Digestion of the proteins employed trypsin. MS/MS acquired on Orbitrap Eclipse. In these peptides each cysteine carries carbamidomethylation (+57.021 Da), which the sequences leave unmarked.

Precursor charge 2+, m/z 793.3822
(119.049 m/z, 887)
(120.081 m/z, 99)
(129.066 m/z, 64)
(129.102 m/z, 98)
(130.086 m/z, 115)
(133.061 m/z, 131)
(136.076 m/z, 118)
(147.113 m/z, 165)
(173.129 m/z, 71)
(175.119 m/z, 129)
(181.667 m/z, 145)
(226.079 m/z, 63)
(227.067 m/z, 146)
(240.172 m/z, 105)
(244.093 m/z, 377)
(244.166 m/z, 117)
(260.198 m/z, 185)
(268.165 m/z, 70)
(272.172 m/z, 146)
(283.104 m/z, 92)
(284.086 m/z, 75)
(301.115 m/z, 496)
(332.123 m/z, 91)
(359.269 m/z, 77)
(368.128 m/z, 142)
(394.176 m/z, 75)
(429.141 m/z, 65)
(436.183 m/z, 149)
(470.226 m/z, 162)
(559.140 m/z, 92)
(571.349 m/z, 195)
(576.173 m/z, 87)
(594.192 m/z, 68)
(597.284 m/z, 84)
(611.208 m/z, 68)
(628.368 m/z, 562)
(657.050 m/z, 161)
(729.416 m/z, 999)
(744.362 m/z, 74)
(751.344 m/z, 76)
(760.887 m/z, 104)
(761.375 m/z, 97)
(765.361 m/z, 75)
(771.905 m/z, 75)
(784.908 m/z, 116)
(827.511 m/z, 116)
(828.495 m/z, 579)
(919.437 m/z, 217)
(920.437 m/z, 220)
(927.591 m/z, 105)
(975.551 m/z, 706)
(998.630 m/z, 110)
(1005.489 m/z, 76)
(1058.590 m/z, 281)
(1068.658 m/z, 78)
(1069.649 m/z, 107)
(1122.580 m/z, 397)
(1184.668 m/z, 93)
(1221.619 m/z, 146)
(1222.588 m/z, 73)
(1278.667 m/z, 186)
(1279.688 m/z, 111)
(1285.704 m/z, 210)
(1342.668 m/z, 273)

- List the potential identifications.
  DQGYM[+15.9949]FVTGPDVIK - 99%

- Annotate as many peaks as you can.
    120.081 imm F
  129.102 y1-H2O
  130.086 y1-NH3
  136.076 imm Y
  147.113 y1
  227.067 b2-NH3
  244.093 b2
  260.198 y2
  283.104 b3-H2O
  284.086 b3-NH3
  301.115 b3
  359.269 y3
  368.128 internal GYM[+15.9949]
  571.349 y5
  594.192 b5-NH3
  611.208 b5
  628.368 y6
  729.416 y7
  975.551 y9
  1058.590 y10-CH4SO
  1122.580 y10
  1278.667 y12-CH4SO
  1342.668 y12

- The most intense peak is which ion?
  The peak at m/z 729.416 comes from y7, that is, the last 7 residues (TGPDVIK), charge 1+.

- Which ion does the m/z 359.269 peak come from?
  m/z 359.269 represents y3, namely the last 3 residues (VIK), charge 1+.